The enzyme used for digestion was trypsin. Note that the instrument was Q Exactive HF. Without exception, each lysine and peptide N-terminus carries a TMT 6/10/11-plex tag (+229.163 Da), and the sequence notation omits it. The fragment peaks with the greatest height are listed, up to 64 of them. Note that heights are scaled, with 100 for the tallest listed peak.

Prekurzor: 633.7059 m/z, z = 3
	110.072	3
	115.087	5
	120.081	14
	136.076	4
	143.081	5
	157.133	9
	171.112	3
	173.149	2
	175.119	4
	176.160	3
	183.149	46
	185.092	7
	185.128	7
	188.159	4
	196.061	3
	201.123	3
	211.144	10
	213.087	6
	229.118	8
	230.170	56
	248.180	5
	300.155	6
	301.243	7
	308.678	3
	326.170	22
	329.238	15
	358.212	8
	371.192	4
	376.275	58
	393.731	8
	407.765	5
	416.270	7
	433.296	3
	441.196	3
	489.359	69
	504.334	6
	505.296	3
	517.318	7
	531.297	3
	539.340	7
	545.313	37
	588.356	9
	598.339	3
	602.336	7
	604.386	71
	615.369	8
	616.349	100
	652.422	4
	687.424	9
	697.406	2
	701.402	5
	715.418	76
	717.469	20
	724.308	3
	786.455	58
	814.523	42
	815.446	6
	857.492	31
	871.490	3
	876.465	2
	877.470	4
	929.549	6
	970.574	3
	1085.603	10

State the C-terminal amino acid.
Lysine, i.e. K.

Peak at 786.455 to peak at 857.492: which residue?
A gap of 71.037 fits alanine (A), residue mass 71.037.

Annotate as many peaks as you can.
376.28 y1, 489.36 y2, 604.39 y3, 717.47 y4, 814.52 y5, 407.77 y5 2+, 929.55 y6, 329.24 b1, 416.27 b2, 545.31 b3, 616.35 b4, 715.42 b5, 786.46 b6, 857.49 b7, 970.57 b8, 1085.60 b9, 598.34 b4-H2O, 697.41 b5-H2O, 301.24 a1, 517.32 a3, 588.36 a4, 687.42 a5, 115.09 int AA-CO, 143.08 int AA, 157.13 int AL-CO, 171.11 int AV, 183.15 int PI-CO, 185.09 int DP-CO, 185.13 int AL, 201.12 int LD-CO, 211.14 int PI, 213.09 int DP, 229.12 int LD, 300.16 int EAV, 326.17 int LDP, 371.19 int EAVA, 441.20 int DPID, 230.17 intact tag

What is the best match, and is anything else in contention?
VSEAVAALDPIDLK
Certainty: secure
Other candidates: n/a

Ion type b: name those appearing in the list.
b1, b2, b3, b4, b5, b6, b7, b8 and b9.